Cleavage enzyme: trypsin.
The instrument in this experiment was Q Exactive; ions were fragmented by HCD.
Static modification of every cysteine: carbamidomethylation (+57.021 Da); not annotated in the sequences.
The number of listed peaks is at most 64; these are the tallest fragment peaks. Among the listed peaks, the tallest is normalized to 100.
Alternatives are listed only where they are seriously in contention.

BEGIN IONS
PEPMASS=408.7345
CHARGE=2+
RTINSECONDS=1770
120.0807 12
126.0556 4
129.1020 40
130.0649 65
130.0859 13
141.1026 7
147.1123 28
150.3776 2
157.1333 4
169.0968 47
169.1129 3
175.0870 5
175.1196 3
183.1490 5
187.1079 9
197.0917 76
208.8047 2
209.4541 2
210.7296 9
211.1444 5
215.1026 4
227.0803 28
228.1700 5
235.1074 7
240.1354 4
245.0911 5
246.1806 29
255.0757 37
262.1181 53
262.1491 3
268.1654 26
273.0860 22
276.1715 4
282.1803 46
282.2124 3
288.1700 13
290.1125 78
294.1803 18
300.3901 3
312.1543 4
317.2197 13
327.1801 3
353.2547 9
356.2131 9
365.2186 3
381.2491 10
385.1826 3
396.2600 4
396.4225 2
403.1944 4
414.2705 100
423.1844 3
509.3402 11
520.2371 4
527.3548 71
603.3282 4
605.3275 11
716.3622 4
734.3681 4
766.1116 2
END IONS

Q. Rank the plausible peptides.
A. {"SW[Oxidation]IPAVK": "probable, 90%"}

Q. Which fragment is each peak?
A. 414.2705 is y4, 290.1125 is b2, 527.3548 is y5, 262.1181 is a2, 282.1803 is int(IPA), 129.1020 is y1-H2O, 246.1806 is y2, 147.1123 is y1, 268.1654 is int(PAV), 317.2197 is y3, 130.0859 is y1-NH3, 381.2491 is int(IPAV), 228.1700 is y2-H2O, 403.1944 is b3, 396.2600 is y4-H2O, 365.2186 is y6^2+, 385.1826 is b3-H2O

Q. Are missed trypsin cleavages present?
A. No missed cleavages.

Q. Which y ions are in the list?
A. y1, y2, y3, y4, y5 and y6.

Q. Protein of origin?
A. Chlorophyll a-b binding protein, chloroplastic (AN1_LOCUS1714, A0A654EA44), residues 56 to 62 (other genes whose proteins hold it: 3).